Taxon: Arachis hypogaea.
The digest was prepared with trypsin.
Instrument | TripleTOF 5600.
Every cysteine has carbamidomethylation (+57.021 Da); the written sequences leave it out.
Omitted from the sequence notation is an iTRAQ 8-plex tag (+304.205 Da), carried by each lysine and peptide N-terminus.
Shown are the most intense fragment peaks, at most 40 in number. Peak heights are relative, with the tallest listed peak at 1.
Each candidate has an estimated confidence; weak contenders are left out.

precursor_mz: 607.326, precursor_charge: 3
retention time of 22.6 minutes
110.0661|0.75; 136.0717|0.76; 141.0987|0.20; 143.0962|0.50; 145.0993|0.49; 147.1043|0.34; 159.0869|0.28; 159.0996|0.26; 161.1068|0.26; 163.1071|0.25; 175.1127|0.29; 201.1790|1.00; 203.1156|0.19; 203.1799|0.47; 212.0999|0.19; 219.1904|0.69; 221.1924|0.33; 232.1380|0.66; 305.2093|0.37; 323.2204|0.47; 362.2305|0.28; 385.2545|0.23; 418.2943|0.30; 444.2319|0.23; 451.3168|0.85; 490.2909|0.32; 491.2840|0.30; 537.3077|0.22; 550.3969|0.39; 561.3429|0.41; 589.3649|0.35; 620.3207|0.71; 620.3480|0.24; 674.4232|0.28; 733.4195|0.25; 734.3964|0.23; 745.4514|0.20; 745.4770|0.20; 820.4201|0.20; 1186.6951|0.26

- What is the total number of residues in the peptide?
  Its length is 10 residues.

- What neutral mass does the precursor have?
  1818.956 Da = 3 × (m/z − 1.00728).

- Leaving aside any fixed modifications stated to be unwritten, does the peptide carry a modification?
  No, none.

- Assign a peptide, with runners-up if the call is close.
  GEELYENMVK, near certain

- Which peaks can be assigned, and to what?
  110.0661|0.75 [unassigned]; 136.0717|0.76 [unassigned]; 141.0987|0.20 [unassigned]; 143.0962|0.50 [unassigned]; 145.0993|0.49 [unassigned]; 147.1043|0.34 [unassigned]; 159.0869|0.28 [unassigned]; 159.0996|0.26 [unassigned]; 161.1068|0.26 [unassigned]; 163.1071|0.25 [unassigned]; 175.1127|0.29 [unassigned]; 201.1790|1.00 [unassigned]; 203.1156|0.19 [unassigned]; 203.1799|0.47 [unassigned]; 212.0999|0.19 [unassigned]; 219.1904|0.69 [unassigned]; 221.1924|0.33 [unassigned]; 232.1380|0.66 [unassigned]; 305.2093|0.37 [unassigned]; 323.2204|0.47 [unassigned]; 362.2305|0.28 [b1]; 385.2545|0.23 [unassigned]; 418.2943|0.30 [unassigned]; 444.2319|0.23 [unassigned]; 451.3168|0.85 [y1]; 490.2909|0.32 [unassigned]; 491.2840|0.30 [b2]; 537.3077|0.22 [unassigned]; 550.3969|0.39 [y2]; 561.3429|0.41 [unassigned]; 589.3649|0.35 [unassigned]; 620.3207|0.71 [b3]; 620.3480|0.24 [unassigned]; 674.4232|0.28 [unassigned]; 733.4195|0.25 [unassigned]; 734.3964|0.23 [unassigned]; 745.4514|0.20 [unassigned]; 745.4770|0.20 [unassigned]; 820.4201|0.20 [unassigned]; 1186.6951|0.26 [unassigned]

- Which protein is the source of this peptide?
  Putative carbohydrate esterase (Ahy_B09g099961, A0A444XVD5), residues 125 to 134 (other genes whose proteins hold it: 1).

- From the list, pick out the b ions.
  b1, b2 and b3.

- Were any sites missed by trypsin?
  The peptide contains none.